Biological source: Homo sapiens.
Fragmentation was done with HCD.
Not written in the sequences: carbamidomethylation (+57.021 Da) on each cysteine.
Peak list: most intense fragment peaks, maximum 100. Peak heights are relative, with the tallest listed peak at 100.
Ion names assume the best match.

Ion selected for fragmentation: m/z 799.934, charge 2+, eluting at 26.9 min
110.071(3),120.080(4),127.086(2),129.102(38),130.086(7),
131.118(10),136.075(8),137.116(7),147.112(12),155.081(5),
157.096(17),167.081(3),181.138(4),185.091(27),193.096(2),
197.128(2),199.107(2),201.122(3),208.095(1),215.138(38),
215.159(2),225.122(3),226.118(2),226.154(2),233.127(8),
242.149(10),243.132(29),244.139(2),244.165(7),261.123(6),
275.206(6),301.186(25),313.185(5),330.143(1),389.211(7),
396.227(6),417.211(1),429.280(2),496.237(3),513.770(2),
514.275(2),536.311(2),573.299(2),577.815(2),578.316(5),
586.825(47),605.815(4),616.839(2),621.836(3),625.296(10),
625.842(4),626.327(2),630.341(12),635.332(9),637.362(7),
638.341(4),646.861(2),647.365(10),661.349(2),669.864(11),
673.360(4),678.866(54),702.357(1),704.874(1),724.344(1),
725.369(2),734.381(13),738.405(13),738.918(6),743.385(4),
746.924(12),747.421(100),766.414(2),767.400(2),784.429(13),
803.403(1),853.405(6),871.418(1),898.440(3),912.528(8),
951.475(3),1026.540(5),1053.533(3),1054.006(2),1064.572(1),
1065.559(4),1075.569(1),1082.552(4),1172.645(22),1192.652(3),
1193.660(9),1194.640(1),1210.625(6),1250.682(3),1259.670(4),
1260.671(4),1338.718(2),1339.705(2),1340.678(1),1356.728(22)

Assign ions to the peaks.
y1 +K 147.112
y2 +K 275.206
y4 +FN 536.311
y5 +T 637.362
y6 +F 784.429
y7 +K 912.528
y9 +PY 1172.645
y9++ 586.825
y10 +S 1259.670
y10++ 630.341
y11 +P 1356.728
y11++ 678.866
y12++ +E 743.385
b2 +IE 243.132
b10 1210.625
b10++ 605.815
y1-H2O 129.102
y1-NH3 130.086
y6-H2O 766.414
y6-NH3 767.400
y9-H2O++ 577.815
y9-NH3++ 578.316
y10-NH3++ 621.836
y11-H2O 1338.718
y11-NH3 1339.705
y11-H2O++ 669.864
y12-H2O++ 734.381
b2-H2O 225.122
a2 215.138
int(PS-CO) 157.096
int(PS-H2O) 167.081
int(PS) 185.091
int(PY-CO) 233.127
int(PY) 261.123
int(PSPYK) 573.299
Imm-F 120.080
Imm-Y 136.075
y10 isotope 1260.671

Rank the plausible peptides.
IEPSPYKFTFNKK
Certainty: firm, 99%

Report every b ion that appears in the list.
b2 and b10.